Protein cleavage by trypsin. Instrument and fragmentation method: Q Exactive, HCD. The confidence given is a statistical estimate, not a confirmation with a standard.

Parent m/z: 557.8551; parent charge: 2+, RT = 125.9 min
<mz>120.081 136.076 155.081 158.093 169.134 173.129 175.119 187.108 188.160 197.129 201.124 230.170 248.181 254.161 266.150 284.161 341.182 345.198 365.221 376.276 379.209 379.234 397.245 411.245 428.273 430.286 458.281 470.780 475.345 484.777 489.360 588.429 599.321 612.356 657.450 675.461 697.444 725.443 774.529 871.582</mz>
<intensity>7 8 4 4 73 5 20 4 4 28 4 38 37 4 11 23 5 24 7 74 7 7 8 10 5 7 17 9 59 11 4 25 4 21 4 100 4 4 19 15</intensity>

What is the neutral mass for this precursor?
(m/z − 1.00728) × 2 = 1113.696 Da.

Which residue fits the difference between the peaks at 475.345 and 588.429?
Peak-to-peak difference 113.084; matches leucine or isoleucine (L/I), residue mass 113.084.

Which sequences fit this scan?
SGVPVSLVK[+229.1629], 99%

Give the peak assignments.
internal-VP-CO 169.134; internal-SL-CO 173.129; internal-VS 187.108; internal-VP 197.129; internal-SL 201.124; whole tag 230.170; internal-PVS-H2O 266.150; internal-PVS 284.161; b4 341.182; y1 376.276; internal-PVSL 397.245; y2 475.345; y3 588.429; y4-H2O 657.450; y4 675.461; y5 774.529; y6 871.582

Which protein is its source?
BPI fold-containing family B member 1 (BPIFB1, Q8TDL5), residues 444 to 452.

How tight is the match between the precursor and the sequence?
Theoretical m/z = 557.8553, thus error = -0.4 ppm.

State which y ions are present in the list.
y1, y2, y3, y4, y5 and y6.